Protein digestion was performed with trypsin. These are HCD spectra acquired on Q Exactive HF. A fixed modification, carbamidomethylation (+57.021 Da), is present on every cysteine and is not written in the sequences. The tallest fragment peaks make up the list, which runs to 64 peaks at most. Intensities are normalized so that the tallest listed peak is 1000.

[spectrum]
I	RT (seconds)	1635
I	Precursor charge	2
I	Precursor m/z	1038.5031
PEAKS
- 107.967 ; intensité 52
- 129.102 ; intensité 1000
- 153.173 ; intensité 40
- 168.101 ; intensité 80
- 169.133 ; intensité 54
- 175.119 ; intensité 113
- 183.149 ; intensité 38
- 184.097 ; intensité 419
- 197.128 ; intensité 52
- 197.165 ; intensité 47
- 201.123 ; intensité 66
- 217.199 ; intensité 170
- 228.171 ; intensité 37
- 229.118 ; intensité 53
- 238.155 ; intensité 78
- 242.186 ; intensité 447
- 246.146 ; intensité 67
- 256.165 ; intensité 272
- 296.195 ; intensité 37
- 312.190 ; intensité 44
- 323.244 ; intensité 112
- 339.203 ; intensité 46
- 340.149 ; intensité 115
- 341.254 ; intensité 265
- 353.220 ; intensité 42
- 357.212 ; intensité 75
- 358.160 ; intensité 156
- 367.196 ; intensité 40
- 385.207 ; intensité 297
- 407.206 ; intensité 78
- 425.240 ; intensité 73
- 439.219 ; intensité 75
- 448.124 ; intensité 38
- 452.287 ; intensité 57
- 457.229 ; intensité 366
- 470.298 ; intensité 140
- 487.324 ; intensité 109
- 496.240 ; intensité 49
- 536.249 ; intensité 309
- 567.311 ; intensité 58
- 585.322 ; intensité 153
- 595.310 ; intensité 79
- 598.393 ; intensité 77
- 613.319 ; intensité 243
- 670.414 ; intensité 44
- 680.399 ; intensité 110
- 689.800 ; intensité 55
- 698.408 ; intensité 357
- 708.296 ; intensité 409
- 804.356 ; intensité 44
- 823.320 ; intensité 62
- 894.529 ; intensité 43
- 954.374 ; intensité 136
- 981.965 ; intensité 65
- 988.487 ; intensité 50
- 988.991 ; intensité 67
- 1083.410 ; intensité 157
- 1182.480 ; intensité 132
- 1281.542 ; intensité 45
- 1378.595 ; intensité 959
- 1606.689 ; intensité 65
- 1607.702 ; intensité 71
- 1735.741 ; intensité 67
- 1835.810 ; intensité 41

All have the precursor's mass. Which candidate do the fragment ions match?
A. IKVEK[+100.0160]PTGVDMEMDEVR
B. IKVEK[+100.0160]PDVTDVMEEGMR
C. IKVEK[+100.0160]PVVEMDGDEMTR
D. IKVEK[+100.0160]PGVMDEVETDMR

C
Matched fragment ions of the b and y series: 11 for A, 12 for B, 19 for C and 11 for D.

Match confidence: confident, 99%
Labelled peaks: 175.119 -> y1, 407.206 -> y3, 536.249 -> y4, 708.296 -> y6, 823.320 -> y7, 954.374 -> y8, 1083.410 -> y9, 1182.480 -> y10, 1281.542 -> y11, 1378.595 -> y12, 689.800 -> y12^2, 1606.689 -> y13, 1735.741 -> y14, 981.965 -> y16^2, 242.186 -> b2, 341.254 -> b3, 470.298 -> b4, 698.408 -> b5, 894.529 -> b7, 323.244 -> b3-H2O, 452.287 -> b4-H2O, 680.399 -> b5-H2O, 670.414 -> a5, 169.133 -> PV-CO internal, 197.128 -> PV internal, 201.123 -> VE-CO internal, 228.171 -> KV internal, 229.118 -> VE internal, 296.195 -> PVV internal, 339.203 -> KVE-H2O internal, 340.149 -> EK[+100.0160]-H2O internal, 357.212 -> KVE internal, 358.160 -> EK[+100.0160] internal, 425.240 -> K[+100.0160]PV internal, 439.219 -> VEK[+100.0160]-H2O internal, 457.229 -> VEK[+100.0160] internal, 585.322 -> KVEK[+100.0160] internal, 1607.702 -> y13 iso1